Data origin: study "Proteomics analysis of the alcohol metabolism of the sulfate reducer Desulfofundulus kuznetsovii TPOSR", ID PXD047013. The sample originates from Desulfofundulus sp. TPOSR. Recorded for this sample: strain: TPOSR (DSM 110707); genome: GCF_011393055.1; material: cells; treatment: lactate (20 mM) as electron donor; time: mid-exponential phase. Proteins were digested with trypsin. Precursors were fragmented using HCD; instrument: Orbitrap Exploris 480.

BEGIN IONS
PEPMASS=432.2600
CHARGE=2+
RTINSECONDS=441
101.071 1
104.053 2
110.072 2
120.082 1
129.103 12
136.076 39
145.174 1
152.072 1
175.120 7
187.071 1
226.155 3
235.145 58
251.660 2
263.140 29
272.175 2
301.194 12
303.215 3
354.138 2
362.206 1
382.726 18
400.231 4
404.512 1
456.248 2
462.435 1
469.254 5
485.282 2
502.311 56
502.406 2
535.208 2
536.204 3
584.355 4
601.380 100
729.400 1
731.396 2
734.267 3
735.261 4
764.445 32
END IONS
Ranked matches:
  VYVAQKR, 99%
Modifications: none | Mass error: +3.4 ppm | Intensity explained: 86% | Bond coverage: 5 of 6 | Protein: DNA-directed RNA polymerase subunit beta (rpoB, A0A1M6LZP6) | Location: 839-845
Peak annotations: {"y1+": 175.120, "y2+": 303.215, "y4+": 502.311, "y4++": 251.660, "y5+": 601.380, "y5++": 301.194, "y6+": 764.445, "y6++": 382.726, "b2+": 263.140, "b3+": 362.206, "y4-NH3+": 485.282, "y5-NH3+": 584.355, "a2+": 235.145, "Imm-Q": 101.071, "Imm-Y": 136.076}